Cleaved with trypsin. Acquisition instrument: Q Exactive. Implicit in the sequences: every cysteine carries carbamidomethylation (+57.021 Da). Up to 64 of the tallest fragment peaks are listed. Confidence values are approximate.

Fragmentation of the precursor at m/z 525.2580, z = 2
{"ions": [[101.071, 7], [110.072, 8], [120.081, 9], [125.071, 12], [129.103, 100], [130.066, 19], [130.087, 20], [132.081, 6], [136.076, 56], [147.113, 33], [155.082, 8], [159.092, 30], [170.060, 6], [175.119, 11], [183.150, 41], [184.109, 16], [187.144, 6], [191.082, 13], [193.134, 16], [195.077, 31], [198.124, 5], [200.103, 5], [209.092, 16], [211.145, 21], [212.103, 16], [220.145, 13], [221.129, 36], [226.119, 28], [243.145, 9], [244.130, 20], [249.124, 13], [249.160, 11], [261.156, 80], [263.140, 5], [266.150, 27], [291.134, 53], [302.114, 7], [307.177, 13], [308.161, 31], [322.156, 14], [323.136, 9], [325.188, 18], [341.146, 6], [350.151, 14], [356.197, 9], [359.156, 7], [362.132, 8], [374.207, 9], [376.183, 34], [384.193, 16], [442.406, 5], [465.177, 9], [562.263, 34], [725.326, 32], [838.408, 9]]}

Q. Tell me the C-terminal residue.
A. Residue: lysine (K).

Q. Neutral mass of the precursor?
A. 1048.501 Da; that is (m/z − 1.00728) times 2.

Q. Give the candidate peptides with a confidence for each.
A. NPLYWDNK (confidence 99%)

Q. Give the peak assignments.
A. y1-H2O (129.10), y1-NH3 (130.09), immonium Y (136.08), y1 (147.11), immonium W (159.09), int(PL-CO) (183.15), a2 (184.11), b2-NH3 (195.08), int(PL) (211.15), b2 (212.10), y2-H2O (243.15), y2-NH3 (244.13), y2 (261.16), int(WD) (302.11), b3-H2O (307.18), b3-NH3 (308.16), int(YW-CO) (322.16), b3 (325.19), int(YW) (350.15), y3-NH3 (359.16), int(PLY) (374.21), y3 (376.18), int(YWD) (465.18), y4 (562.26), y5 (725.33), y6 (838.41)

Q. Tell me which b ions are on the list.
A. b2 and b3.

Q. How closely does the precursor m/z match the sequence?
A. The computed m/z is 525.2562; the error is therefore +3.5 ppm.

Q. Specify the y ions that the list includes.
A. y1, y2, y3, y4, y5 and y6.